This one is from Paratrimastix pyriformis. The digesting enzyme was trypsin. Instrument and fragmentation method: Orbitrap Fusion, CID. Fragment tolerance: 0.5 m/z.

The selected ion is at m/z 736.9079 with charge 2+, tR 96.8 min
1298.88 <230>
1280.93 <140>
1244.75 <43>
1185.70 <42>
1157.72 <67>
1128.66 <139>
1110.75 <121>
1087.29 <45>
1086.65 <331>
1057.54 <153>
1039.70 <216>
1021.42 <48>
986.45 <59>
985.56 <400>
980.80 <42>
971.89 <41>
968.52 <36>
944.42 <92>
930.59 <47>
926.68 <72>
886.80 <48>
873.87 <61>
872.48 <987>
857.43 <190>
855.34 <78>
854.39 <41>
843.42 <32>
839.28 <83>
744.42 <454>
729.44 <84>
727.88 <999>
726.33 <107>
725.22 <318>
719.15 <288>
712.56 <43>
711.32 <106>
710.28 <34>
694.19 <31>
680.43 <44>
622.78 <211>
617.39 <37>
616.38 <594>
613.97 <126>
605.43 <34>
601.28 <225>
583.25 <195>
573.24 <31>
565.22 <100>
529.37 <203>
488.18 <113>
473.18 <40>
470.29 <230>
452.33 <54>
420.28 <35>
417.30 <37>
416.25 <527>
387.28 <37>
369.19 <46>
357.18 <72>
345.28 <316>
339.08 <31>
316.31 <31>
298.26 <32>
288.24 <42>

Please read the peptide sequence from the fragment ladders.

For the precursor at m/z 736.9079 in charge state 2+, the neutral mass is 1471.801 Da.

Series: y; read from: C-terminus; start: water plus a proton (19.018):
y ion 345.28: +326.26 = maybe Y + Y
y ion 416.25: +70.97 = A
y ion 529.37: +113.12 = L/I
y ion 616.38: +87.01 = S
y ion 744.42: +128.04 = Q
y ion 872.48: +128.06 = Q
y ion 985.56: +113.08 = L/I
y ion 1086.65: +101.09 = T
y ion 1157.72: +71.07 = A
y ion 1244.75: +87.03 = S
Step from the final y ion to the whole peptide (MH+): 228.06 = tentatively D + L/I, or E + V, or M + P, or N + N, order unknown

b series, read from the N-terminus, starting from a proton (1.007):
b ion 387.28: +386.27 = residues left unassigned
b ion 488.18: +100.90 = T
b ion 601.28: +113.10 = L/I
b ion 729.44: +128.16 = Q
b ion 857.43: +127.99 = Q
b ion 944.42: +86.99 = S
b ion 1057.54: +113.12 = L/I
b ion 1128.66: +71.12 = A
b ion 1185.70: +57.04 = G
Gap between the last b ion and the whole peptide (MH+, less water): 269.10 = tentatively L/I + R, order unknown

What the steps support is [228.06 Da]SATLQQSLAG[269.10 Da]; they leave the rest open. Leu and Ile weigh the same, so both are written L.

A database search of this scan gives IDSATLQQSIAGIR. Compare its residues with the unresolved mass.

Gap 228.06 -> ID (228.111)
Gap 269.10 -> IR (269.185)
Total: 1471.799 Da calculated, 1471.801 Da from the precursor.

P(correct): 0.99
Peak annotations: 298.26 is b3-H2O; 345.28 is y3; 369.19 is b4-H2O; 387.28 is b4; 416.25 is y4; 417.30 is y4 isotope; 470.29 is b5-H2O; 488.18 is b5; 529.37 is y5; 573.24 is a6; 583.25 is b6-H2O; 601.28 is b6; 613.97 is y12-H2O++; 616.38 is y6; 617.39 is y6 isotope; 622.78 is y12++; 680.43 is y13++; 711.32 is b7-H2O; 727.88 is precursor-H2O++; 729.44 is b7; 744.42 is y7; 854.39 is y8-H2O; 857.43 is b8; 872.48 is y8; 944.42 is b9; 968.52 is y9-NH3; 985.56 is y9; 986.45 is y9 isotope; 1057.54 is b10; 1086.65 is y10; 1128.66 is b11; 1157.72 is y11; 1185.70 is b12; 1244.75 is y12